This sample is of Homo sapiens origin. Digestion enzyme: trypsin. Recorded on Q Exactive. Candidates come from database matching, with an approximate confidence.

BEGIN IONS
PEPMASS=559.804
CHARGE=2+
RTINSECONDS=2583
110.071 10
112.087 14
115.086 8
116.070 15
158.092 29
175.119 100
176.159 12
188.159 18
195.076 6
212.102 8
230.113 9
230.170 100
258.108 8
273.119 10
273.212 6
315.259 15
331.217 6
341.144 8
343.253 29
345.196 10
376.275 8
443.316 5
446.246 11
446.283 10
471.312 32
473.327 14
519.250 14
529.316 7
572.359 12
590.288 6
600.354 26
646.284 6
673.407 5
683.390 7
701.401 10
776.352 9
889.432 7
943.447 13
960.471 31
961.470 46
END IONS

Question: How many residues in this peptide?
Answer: Number of residues: 7.

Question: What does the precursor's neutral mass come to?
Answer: Evaluating 2 × (m/z − 1.00728) gives 1117.593 Da.

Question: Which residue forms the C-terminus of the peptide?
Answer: Arginine, symbol R.

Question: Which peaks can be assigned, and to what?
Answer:
tag ion	230.170
y1	175.119
b2	471.312
b1	343.253
y1-NH3	158.092
b3	600.354
a1	315.259
immonium R-NH3	112.087
y4	519.250
a3	572.359
b4	701.401
y2-NH3	273.119
int TQ	230.113
y6	776.352
int QE	258.108
int TQ-H2O	212.102
b4-H2O	683.390
a4	673.407
a2	443.316

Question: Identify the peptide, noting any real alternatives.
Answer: [TMT6plex]-LQETQDR
Assignment confidence: 99%

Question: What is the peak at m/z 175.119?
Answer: The peak at m/z 175.119 comes from y1, that is, the last residue (R), charge 1+.

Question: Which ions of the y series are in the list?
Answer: y1, y4 and y6.

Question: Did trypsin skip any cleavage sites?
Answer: No.

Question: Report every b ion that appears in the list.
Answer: b1, b2, b3 and b4.